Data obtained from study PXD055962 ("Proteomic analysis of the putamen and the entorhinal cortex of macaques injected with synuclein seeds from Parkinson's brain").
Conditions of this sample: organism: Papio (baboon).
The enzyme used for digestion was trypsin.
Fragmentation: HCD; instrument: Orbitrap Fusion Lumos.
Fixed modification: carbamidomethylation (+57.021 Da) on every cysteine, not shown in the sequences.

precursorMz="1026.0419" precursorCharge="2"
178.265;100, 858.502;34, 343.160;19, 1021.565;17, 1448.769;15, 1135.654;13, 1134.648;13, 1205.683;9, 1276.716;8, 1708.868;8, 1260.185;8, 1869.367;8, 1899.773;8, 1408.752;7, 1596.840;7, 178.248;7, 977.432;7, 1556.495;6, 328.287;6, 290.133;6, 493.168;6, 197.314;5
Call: LNDLFGDAALYPSLTTLAR [fairly high]
PTMs: none; Elemental formula: C93H147N23O29; Theoretical neutral mass: 2050.0735 Da; Error: -2.1 ppm; Matched intensity: 40%; Bonds covered: 7 of 18; Protein: Huntingtin (HTT, A0A096ML42); Neutral mass: 2050.069 Da; Residues whose order the peaks leave open: L1-D3, L4-F5, G6-D7, P12-R19
Matched peaks: b3 at 343.160, y8 at 858.502, y9 at 1021.565, y10 at 1134.648, y10 M+1 at 1135.654, y11 at 1205.683, y12 at 1276.716, y14 at 1448.769